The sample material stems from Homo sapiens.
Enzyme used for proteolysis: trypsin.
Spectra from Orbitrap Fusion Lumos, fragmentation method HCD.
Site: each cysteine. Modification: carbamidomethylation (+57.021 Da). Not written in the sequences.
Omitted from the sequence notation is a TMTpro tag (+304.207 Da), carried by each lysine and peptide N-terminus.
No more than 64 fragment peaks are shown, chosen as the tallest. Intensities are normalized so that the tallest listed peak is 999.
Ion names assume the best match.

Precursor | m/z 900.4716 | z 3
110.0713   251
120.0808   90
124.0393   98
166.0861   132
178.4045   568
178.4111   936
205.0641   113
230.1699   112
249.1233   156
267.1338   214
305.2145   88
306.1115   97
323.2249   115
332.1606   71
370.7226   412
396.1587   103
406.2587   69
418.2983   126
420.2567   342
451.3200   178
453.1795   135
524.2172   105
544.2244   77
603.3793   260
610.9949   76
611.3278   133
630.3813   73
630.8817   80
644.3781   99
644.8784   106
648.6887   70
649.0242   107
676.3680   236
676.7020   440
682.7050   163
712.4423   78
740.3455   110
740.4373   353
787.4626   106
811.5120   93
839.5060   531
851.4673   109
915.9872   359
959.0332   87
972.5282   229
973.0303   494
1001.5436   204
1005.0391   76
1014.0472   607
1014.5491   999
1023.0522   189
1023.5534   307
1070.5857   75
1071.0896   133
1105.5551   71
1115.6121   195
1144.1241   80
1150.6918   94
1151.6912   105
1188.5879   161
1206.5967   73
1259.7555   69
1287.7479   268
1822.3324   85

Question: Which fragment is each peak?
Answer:
mz,ion
110.0713,Imm-H
120.0808,Imm-F
166.0861,y1
205.0641,internal-GM(ox)
249.1233,y2-H2O
267.1338,y2
305.2145,intact tag
306.1115,internal-GM(ox)T
370.7226,b4^2
396.1587,y3-H2O
418.2983,b1
420.2567,b5^2
453.1795,y4-H2O
524.2172,y5-H2O
544.2244,internal-PTSEE
603.3793,b3
644.3781,b9^2
644.8784,b9^2+i
712.4423,a4
740.4373,b4
811.5120,a5
839.5060,b5
851.4673,b13^2
915.9872,b14^2
972.5282,b15^2
973.0303,b15^2+i
1014.0472,b16-H2O^2
1014.5491,b16-H2O^2+i
1023.0522,b16^2
1023.5534,b16^2+i
1070.5857,b17-H2O^2
1071.0896,b17-NH3^2
1150.6918,b8
1151.6912,b8+i
1259.7555,a9
1287.7479,b9

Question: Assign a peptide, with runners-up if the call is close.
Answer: LGQHVPTLHPTSEELTIAGM(ox)TF
Posterior probability: 0.99